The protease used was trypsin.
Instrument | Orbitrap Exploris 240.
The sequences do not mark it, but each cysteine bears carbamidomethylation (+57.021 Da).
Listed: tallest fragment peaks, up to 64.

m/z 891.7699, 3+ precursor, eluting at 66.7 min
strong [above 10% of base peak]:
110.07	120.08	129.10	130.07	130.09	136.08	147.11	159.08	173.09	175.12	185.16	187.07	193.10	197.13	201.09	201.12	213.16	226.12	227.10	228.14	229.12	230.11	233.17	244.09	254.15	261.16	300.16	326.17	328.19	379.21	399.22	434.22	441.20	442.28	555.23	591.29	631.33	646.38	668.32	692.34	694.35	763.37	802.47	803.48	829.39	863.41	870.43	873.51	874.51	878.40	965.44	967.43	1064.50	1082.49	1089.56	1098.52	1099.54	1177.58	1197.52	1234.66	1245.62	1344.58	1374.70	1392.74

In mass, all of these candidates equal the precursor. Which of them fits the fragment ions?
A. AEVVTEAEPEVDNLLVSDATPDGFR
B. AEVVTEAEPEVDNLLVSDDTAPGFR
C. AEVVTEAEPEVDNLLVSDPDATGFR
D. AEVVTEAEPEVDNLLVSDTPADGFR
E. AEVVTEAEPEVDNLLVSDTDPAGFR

A, which is AEVVTEAEPEVDNLLVSDATPDGFR.

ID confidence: high
Explained peaks: 120.08 -> imm(F) | 159.08 -> internal-DA-CO | 173.09 -> a2 | 175.12 -> y1 | 185.16 -> internal-LV-CO | 187.07 -> internal-DA | 201.09 -> b2 | 201.12 -> internal-VT | 213.16 -> internal-LV | 227.10 -> internal-EP | 228.14 -> internal-NL | 229.12 -> internal-EV | 300.16 -> b3 | 326.17 -> internal-PEV | 328.19 -> internal-EVV | 379.21 -> y3 | 399.22 -> b4 | 441.20 -> internal-PEVD | 591.29 -> y5 | 668.32 -> internal-PEVDNL | 692.34 -> y6 | 694.35 -> y13-NH3^2+ | 763.37 -> y7 | 829.39 -> b8 | 878.40 -> y8 | 965.44 -> y9 | 1064.50 -> y10 | 1177.58 -> y11